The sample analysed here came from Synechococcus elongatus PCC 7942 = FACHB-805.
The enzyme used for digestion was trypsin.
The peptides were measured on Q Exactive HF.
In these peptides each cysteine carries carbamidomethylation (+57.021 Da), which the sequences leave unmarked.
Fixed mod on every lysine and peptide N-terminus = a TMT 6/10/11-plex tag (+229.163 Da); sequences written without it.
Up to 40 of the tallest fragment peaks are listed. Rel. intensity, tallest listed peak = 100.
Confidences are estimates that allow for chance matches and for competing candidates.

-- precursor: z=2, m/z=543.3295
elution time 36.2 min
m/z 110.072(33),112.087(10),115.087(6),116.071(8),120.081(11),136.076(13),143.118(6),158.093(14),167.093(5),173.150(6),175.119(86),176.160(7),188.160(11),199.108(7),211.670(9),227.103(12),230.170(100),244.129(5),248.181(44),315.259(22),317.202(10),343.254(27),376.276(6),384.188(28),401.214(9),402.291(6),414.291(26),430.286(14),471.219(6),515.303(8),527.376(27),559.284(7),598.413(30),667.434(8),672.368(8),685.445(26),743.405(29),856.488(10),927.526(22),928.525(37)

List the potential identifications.
IALASPER - 0.99

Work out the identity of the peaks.
175.119 → y(1)+
401.214 → y(3)+
559.284 → y(5)+
672.368 → y(6)+
743.405 → y(7)+
343.254 → b(1)+
414.291 → b(2)+
527.376 → b(3)+
598.413 → b(4)+
685.445 → b(5)+
158.093 → y(1)-NH3+
384.188 → y(3)-NH3+
471.219 → y(4)-NH3+
667.434 → b(5)-H2O+
315.259 → a(1)+
199.108 → PE-CO internal
227.103 → PE internal
112.087 → R-NH3 immonium
230.170 → cleaved tag

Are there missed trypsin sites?
None.

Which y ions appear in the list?
y1, y3, y5, y6 and y7.

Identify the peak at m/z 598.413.
The signal at m/z 598.413 is annotated b(4)+: the first 4 residues (IALA), charge 1+.

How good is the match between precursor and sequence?
From the calculated m/z, 543.3295, an error of +0.1 ppm follows.